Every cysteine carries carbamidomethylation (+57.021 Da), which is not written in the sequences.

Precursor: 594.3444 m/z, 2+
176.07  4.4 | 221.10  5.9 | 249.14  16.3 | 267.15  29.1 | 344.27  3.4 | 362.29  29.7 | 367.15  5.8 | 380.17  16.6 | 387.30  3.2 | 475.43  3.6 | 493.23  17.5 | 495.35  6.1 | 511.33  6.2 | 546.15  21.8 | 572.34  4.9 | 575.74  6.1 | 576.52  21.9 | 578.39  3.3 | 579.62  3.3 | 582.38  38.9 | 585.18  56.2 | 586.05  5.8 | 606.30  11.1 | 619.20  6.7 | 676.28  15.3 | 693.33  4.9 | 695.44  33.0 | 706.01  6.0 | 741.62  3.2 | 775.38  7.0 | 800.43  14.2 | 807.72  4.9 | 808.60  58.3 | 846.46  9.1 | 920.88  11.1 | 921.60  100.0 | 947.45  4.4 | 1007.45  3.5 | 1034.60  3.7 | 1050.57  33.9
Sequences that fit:
1. HEILLSQSVR[Label:13C(6)]	very strong, 99%
Elemental formula: C45[13C]6H88N16O16
Calculated monoisotopic mass: 1186.6765 Da
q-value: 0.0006
Protein match: Delta-1-pyrroline-5-carboxylate synthase (Aldh18a1, Q9Z110)
Residues: 129-138
Protein's organism: Mus musculus
Ions assigned:
249.14	b2-H2O+
267.15	b2+
362.29	b3-H2O+
367.15	y3+
380.17	b3+
475.43	b4-H2O+
493.23	b4+
495.35	y4+
578.39	a5+
582.38	y5+
585.18	prec-H2O++
606.30	b5+
693.33	b6+
695.44	y6+
808.60	y7+
921.60	y8+
1007.45	b9+
1050.57	y9+

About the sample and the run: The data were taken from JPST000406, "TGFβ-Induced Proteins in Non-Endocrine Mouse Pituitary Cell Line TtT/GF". Organism: Mus musculus. Recorded for this sample: strain: TtT/GF; material: cultured cells; silac mix: vehicle (light) and TGFβ (heavy); fraction: fraction 12. The enzyme used for digestion was trypsin. Instrument: LTQ Orbitrap. Fragments were measured at unit resolution, so match them within 0.5 m/z.